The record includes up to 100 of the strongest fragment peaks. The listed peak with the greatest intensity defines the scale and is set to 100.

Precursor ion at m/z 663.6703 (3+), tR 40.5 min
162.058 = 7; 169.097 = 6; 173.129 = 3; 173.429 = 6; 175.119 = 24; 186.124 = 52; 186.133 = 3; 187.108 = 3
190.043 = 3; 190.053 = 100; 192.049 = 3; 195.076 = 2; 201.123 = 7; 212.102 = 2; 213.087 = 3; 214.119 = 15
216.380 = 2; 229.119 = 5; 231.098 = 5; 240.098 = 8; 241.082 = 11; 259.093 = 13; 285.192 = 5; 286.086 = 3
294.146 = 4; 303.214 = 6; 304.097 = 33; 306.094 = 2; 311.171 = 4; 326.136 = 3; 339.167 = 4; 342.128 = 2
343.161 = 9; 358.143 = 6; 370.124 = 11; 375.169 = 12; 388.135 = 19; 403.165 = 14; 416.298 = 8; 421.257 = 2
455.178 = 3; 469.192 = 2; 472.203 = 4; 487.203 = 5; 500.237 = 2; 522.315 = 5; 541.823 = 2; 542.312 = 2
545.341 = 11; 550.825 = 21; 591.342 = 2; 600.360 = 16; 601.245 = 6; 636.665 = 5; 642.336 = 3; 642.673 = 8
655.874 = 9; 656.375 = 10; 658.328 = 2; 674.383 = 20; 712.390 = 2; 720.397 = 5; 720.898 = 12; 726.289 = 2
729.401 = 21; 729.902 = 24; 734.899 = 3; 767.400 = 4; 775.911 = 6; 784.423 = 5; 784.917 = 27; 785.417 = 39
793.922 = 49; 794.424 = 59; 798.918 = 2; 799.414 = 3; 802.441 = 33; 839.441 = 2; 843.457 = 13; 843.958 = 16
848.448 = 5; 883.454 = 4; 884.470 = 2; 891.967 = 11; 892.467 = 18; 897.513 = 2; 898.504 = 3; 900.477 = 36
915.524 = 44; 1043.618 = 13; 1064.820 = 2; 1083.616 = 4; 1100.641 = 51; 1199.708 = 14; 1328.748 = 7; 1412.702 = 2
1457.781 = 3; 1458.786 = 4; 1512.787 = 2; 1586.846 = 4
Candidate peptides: {"[+42.0106]-M[+15.9949]NVEEEVGKLQEEIKR": "99%"}
Molecular formula: C83H141N23O31S
Bond coverage: 15 of 15
Explained peaks:
a(1) 162.058
y(1) 175.119
internal-GK 186.124
b(1) 190.053
internal-VE-CO 201.123
internal-NV 214.119
internal-VE 229.119
internal-EE-CO 231.098
b(2)-CH4SO 240.098
internal-EE-H2O 241.082
internal-EE 259.093
internal-VGK 285.192
b(2)-H2O 286.086
y(2) 303.214
b(2) 304.097
b(3)-CH4SO 339.167
internal-NVE 343.161
internal-EEE-H2O 370.124
a(3) 375.169
internal-EEE 388.135
b(3) 403.165
y(3) 416.298
internal-NVEE 472.203
internal-VEEE 487.203
internal-LQEE 500.237
y(8)++ 522.315
y(9)-H2O++ 541.823
y(9)-NH3++ 542.312
y(4) 545.341
y(9)++ 550.825
y(10)++ 600.360
precursor-CH4SO+++ 642.336
y(11)-H2O++ 655.874
y(5)-H2O 656.375
y(5) 674.383
y(12)-H2O++ 720.397
b(6)-CH4SO 726.289
y(12)++ 729.401
y(12)++ isotope 729.902
y(13)-H2O++ 784.917
y(6)-NH3 785.417
y(13)++ 793.922
y(13)++ isotope 794.424
y(6) 802.441
y(14)++ 843.457
y(14)++ isotope 843.958
y(15)-NH3++ 891.967
y(15)-NH3++ isotope 892.467
y(7)-H2O 897.513
y(7)-NH3 898.504
y(15)++ 900.477
y(7) 915.524
y(8) 1043.618
y(9)-NH3 1083.616
y(9) 1100.641
y(10) 1199.708
y(11) 1328.748
y(13) 1586.846

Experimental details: Digestion of the proteins employed trypsin. Mass spectrometer: Orbitrap Fusion. Fragmentation method: HCD.